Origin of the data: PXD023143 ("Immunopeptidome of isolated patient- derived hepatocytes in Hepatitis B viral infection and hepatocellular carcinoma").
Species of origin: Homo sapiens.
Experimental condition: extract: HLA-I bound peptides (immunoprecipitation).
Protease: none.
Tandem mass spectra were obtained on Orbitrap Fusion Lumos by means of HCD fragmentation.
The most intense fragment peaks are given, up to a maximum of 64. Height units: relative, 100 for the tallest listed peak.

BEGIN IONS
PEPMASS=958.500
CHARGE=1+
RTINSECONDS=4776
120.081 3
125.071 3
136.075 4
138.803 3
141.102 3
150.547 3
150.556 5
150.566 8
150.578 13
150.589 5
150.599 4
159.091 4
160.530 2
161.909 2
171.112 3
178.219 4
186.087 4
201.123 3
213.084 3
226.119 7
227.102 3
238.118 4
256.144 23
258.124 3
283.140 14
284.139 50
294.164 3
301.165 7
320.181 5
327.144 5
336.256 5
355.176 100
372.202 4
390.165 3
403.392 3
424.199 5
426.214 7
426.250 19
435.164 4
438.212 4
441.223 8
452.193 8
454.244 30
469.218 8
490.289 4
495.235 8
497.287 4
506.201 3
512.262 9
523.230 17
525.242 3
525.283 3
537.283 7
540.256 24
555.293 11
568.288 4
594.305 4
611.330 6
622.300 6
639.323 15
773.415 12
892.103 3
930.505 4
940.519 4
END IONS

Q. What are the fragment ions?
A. 320.181 -> y3 +TSL | 490.289 -> y5 +AV | 773.415 -> y7 +PW | 186.087 -> b2 +NA | 283.140 -> b3 +P | 469.218 -> b4 +W | 540.256 -> b5 +A | 639.323 -> b6 +V | 201.123 -> y2-H2O | 452.193 -> b4-NH3 | 523.230 -> b5-NH3 | 622.300 -> b6-NH3 | 441.223 -> a4 | 512.262 -> a5 | 611.330 -> a6 | 355.176 -> internal APW | 426.214 -> internal APWA | 454.244 -> internal PWAV | 555.293 -> internal PWAVT | 159.091 -> W immonium

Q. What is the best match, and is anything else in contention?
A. NAPWAVTSL
Conf.: almost certain

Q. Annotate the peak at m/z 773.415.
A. m/z 773.415: y7, the last 7 residues (PWAVTSL), charge 1+.

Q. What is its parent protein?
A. Cholinesterase (BCHE, P06276), residues 256 to 264.

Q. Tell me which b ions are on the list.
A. b2, b3, b4, b5 and b6.